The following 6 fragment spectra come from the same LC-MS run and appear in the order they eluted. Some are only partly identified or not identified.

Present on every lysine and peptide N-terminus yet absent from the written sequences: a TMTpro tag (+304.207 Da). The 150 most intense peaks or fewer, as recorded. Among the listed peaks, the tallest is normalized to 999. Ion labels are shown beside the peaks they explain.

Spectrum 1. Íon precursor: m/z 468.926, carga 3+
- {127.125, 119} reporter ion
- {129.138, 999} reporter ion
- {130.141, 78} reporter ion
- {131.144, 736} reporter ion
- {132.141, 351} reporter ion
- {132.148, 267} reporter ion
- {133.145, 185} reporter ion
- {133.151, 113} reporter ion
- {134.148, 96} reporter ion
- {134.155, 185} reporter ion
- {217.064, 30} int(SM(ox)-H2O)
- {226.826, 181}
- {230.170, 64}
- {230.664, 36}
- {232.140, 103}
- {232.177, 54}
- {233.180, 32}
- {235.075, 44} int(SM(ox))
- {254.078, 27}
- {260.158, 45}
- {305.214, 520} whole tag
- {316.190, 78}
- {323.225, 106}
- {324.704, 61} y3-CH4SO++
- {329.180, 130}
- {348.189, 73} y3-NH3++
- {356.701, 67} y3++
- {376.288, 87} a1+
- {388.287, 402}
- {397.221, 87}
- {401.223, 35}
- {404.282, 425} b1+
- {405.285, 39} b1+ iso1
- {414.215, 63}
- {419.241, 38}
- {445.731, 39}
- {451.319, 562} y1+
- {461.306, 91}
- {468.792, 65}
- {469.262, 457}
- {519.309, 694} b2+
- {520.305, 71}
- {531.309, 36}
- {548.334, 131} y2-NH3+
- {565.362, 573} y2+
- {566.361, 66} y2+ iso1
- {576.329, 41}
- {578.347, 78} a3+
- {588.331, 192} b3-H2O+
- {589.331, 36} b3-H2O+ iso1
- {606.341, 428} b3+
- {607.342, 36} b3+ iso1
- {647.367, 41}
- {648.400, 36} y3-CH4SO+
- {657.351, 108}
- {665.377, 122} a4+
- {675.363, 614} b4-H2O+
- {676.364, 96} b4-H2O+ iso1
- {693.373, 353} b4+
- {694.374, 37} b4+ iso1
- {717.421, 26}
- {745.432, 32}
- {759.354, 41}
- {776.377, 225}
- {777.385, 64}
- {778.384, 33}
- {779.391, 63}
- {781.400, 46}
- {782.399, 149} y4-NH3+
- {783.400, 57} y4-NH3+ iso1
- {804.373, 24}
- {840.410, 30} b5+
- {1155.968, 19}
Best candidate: VDSSM(ox)NK
Certainty: 0.99
Bonds covered: 6 of 6

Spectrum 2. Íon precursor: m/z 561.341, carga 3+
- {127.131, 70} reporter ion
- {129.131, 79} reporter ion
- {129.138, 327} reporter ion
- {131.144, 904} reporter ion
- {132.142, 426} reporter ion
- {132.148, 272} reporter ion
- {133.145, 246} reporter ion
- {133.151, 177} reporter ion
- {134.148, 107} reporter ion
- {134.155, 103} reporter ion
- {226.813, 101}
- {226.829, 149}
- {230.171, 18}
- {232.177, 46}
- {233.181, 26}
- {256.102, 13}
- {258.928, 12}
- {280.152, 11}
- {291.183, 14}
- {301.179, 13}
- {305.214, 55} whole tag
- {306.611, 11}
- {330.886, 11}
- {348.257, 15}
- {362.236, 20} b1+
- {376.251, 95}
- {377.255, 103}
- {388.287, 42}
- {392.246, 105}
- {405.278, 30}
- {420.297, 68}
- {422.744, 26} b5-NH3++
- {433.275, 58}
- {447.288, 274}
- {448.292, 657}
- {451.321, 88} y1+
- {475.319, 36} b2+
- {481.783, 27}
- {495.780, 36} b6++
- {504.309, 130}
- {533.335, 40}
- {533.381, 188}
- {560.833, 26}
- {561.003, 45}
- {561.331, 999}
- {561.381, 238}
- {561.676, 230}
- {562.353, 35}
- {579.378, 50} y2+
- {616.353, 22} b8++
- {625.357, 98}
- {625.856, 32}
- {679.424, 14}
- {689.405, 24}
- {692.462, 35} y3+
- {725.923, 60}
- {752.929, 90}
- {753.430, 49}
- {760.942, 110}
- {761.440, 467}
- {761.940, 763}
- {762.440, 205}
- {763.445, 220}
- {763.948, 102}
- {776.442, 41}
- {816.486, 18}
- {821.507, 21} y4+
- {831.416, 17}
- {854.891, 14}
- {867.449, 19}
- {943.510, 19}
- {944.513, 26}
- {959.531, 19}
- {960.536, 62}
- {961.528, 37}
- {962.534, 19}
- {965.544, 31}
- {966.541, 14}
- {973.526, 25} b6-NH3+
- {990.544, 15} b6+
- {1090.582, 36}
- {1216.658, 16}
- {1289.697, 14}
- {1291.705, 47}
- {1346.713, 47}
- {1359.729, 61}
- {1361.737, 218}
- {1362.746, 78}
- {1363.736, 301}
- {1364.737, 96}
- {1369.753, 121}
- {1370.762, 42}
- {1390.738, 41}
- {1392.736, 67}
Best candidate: GLTREELQK
Certainty: 0.85
Bonds covered: 6 of 8

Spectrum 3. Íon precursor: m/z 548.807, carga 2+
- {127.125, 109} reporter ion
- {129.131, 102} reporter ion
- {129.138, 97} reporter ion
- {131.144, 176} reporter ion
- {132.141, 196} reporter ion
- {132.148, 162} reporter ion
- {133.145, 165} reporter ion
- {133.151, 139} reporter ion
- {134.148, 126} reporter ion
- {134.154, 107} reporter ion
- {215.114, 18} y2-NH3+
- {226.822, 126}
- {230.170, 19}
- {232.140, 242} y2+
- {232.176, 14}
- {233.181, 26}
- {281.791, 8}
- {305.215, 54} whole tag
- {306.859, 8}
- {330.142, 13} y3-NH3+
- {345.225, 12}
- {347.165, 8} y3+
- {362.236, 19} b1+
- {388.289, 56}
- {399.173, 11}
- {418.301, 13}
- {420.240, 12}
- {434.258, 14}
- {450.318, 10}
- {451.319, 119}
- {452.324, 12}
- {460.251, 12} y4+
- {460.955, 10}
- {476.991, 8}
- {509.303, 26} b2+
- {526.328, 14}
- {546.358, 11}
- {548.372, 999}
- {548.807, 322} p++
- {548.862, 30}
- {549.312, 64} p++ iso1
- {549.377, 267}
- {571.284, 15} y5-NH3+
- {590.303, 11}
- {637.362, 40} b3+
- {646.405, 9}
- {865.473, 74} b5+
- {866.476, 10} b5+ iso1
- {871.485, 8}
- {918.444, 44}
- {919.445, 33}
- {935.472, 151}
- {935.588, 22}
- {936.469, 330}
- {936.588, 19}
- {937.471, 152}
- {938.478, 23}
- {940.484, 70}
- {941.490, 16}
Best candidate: GFQLDGR
Certainty: 0.80

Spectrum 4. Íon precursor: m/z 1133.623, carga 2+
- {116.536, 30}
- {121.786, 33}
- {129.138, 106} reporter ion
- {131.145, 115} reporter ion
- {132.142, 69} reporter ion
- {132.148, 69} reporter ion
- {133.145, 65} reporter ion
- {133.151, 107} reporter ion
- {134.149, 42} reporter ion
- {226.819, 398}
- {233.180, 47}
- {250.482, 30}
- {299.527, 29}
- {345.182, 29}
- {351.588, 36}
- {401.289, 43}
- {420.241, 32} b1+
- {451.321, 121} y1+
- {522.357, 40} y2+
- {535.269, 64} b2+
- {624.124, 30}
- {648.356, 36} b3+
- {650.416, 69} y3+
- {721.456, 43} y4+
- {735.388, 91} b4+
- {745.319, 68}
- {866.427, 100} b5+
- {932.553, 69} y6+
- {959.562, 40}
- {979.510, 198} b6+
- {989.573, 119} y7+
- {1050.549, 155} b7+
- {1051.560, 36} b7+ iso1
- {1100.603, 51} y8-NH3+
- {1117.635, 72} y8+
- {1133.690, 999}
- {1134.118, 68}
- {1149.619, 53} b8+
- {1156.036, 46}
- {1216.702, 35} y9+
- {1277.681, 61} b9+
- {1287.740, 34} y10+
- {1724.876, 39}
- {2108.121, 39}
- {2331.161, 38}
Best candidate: DDLSMIAVQGPNAQAK
Certainty: 0.99
Bonds covered: 14 of 15

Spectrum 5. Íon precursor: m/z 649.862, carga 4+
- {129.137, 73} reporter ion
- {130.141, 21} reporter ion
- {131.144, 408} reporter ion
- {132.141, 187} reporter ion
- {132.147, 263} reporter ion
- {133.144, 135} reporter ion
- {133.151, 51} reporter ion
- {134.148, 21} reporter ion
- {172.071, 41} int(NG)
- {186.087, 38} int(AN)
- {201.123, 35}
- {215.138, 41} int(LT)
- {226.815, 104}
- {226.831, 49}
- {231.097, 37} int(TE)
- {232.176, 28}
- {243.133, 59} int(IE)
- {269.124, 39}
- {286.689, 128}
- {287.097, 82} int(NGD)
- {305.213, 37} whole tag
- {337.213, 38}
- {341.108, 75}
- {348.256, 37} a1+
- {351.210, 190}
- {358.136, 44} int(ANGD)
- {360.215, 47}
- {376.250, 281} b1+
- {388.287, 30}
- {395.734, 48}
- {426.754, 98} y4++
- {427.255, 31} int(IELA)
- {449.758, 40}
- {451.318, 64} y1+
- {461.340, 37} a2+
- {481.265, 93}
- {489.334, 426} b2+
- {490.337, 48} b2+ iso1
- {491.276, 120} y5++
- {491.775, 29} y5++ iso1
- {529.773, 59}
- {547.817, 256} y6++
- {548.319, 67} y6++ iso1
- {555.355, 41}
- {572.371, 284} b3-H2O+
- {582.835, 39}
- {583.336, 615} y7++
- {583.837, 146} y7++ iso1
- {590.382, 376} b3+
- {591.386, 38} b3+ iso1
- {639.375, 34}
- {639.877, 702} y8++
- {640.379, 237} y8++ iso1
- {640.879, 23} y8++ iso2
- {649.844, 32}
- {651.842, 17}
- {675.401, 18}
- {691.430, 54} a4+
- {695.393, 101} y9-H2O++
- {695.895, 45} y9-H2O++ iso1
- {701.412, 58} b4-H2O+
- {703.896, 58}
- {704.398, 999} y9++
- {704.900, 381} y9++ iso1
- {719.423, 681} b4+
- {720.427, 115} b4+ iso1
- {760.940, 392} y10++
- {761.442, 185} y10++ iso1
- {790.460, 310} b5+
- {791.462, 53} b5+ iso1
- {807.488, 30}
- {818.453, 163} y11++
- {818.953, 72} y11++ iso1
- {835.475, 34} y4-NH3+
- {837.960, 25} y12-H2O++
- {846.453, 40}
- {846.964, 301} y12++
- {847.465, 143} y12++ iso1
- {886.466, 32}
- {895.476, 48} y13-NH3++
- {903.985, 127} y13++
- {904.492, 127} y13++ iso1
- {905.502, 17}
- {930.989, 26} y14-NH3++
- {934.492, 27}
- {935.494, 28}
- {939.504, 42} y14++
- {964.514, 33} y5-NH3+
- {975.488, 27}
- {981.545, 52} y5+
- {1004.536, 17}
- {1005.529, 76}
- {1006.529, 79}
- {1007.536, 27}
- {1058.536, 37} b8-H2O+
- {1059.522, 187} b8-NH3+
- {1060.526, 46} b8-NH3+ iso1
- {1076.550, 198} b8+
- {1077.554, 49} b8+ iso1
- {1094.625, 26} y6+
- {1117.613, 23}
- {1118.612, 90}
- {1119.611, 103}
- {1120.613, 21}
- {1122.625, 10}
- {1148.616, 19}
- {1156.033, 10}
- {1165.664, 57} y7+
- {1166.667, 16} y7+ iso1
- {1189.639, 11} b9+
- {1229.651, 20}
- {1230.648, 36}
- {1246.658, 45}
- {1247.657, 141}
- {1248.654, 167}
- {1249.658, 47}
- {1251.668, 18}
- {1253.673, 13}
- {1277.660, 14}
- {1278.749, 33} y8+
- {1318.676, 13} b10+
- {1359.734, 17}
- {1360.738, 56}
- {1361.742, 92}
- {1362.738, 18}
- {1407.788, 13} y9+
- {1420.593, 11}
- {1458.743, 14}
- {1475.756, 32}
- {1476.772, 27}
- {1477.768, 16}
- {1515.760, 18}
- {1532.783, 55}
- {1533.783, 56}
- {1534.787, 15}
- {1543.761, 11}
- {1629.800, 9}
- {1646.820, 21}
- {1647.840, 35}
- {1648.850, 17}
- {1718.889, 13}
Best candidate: ALTEANGDIELAIENMRK
Certainty: 0.99
Bonds covered: 15 of 17

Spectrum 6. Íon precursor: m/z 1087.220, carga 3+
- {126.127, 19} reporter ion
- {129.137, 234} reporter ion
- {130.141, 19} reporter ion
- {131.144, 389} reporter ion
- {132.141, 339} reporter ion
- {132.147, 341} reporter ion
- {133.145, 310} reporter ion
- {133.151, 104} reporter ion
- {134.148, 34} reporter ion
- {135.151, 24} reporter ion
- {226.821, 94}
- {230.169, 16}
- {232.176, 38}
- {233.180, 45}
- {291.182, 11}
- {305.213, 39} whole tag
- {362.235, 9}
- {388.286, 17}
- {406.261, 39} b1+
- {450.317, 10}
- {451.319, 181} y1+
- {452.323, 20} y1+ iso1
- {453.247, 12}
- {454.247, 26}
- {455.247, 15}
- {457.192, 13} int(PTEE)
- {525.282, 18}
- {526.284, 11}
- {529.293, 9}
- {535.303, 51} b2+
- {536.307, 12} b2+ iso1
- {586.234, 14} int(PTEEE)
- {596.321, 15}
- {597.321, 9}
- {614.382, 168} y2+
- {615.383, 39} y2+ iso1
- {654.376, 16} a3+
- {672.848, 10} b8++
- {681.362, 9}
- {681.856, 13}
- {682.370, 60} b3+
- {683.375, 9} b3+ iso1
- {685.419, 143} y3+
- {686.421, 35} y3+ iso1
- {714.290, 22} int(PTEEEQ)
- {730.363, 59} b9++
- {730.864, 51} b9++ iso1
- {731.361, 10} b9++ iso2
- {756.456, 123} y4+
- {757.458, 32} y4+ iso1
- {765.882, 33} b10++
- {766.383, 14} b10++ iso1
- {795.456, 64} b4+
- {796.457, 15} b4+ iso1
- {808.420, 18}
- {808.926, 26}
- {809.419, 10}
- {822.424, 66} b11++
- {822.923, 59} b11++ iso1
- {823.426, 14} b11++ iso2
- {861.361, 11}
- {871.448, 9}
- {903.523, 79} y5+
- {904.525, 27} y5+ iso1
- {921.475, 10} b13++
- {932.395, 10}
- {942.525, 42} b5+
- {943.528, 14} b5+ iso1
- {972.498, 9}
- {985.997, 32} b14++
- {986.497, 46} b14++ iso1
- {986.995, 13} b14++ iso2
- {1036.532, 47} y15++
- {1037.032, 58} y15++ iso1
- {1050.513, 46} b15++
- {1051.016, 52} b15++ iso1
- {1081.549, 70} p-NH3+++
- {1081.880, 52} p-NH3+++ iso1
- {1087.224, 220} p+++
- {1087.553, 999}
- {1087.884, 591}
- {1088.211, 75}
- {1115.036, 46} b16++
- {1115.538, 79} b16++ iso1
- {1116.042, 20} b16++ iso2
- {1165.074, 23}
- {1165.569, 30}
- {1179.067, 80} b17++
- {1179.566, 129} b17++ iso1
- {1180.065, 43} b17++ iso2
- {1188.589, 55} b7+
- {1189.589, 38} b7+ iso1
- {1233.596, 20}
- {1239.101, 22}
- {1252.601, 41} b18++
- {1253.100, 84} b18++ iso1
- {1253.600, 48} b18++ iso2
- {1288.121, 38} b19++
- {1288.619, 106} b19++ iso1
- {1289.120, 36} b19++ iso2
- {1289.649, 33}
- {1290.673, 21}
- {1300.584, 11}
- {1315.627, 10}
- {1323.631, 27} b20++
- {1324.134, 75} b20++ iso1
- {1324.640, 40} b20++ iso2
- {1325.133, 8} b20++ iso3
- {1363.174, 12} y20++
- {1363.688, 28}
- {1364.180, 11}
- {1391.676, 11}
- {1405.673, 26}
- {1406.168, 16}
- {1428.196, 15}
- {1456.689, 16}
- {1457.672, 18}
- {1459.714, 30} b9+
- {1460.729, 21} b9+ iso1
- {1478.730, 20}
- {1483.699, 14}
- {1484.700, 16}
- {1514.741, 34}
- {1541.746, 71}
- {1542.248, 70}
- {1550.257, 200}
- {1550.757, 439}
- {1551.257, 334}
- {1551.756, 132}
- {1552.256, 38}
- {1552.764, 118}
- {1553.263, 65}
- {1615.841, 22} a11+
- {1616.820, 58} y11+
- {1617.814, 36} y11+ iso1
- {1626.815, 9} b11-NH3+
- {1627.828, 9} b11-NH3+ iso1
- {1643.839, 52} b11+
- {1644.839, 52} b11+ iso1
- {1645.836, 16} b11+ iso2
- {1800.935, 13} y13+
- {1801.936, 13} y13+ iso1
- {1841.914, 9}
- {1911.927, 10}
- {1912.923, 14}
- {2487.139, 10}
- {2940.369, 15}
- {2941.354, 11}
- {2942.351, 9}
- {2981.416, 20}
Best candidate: TEFLFMDRDALPTEEEQFAAYK
Certainty: 0.99
Bonds covered: 19 of 21

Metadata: Digestion enzyme: trypsin. Note that the instrument was Orbitrap Fusion Lumos.